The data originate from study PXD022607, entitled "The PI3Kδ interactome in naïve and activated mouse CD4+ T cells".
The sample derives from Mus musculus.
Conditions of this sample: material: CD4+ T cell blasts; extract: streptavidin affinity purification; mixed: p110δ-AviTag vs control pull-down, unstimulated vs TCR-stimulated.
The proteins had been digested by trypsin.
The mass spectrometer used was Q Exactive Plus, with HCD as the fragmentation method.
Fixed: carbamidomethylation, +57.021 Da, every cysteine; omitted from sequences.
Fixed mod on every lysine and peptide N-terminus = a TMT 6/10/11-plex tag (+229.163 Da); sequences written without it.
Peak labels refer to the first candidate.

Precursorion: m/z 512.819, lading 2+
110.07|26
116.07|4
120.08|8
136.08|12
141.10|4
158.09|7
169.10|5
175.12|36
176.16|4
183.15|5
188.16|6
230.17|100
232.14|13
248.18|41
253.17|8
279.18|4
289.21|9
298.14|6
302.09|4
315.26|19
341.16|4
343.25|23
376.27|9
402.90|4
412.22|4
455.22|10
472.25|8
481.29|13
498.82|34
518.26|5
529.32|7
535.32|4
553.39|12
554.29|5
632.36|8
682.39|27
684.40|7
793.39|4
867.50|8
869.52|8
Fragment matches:
- y1-NH3, 158.09
- y1, 175.12
- tag ion, 230.17
- int PAE, 298.14
- a1, 315.26
- b1, 343.25
- y4-NH3, 455.22
- y4, 472.25
- b3, 553.39
- y6, 682.39
Candidate sequences:
  LPLPAER	leaning, 70%
Measured neutral mass: 1023.623 Da